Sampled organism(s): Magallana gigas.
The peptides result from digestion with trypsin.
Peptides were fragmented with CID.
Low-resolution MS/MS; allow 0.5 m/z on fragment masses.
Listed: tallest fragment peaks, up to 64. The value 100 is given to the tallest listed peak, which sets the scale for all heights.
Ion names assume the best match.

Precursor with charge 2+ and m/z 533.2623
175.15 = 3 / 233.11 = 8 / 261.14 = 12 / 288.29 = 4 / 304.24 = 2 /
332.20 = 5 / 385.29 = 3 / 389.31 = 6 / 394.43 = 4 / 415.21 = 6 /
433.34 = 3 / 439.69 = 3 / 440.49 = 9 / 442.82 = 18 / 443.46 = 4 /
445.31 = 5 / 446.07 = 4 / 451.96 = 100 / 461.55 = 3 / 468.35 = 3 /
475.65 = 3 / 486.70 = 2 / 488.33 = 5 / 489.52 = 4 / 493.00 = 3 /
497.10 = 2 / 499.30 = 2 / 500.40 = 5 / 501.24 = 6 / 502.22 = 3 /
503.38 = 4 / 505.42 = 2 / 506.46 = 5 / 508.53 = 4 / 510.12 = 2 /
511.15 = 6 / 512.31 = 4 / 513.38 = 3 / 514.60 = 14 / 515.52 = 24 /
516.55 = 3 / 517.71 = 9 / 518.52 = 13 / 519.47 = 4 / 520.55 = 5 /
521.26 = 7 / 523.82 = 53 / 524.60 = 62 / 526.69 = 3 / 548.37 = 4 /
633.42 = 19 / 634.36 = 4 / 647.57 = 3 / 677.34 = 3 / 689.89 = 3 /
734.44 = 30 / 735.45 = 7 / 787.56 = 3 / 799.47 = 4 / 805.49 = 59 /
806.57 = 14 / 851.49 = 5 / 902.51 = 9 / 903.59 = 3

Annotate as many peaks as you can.
175.15 is y1, 288.29 is y2, 389.31 is y3, 518.52 is y4, 633.42 is y5, 734.44 is y6, 805.49 is y7, 902.51 is y8, 451.96 is y8^2, 261.14 is b2, 332.20 is b3, 433.34 is b4, 548.37 is b5, 677.34 is b6, 500.40 is y4-18, 442.82 is y8-18^2, 415.21 is b4-18, 233.11 is a2, 304.24 is a3, 524.60 is p-18^2, 519.47 is y4 isotope, 634.36 is y5 isotope, 735.45 is y6 isotope, 806.57 is y7 isotope, 903.59 is y8 isotope

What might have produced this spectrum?
YPATDETLR
Certainty: 0.99

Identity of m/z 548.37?
The ion b5 accounts for m/z 548.37: the first 5 residues (YPATD), charge 1+.

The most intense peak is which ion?
m/z: 451.96 | Ion: y8^2 | Description: the last 8 residues (PATDETLR), charge 2+

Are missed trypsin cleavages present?
None were missed.

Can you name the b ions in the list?
b2, b3, b4, b5 and b6.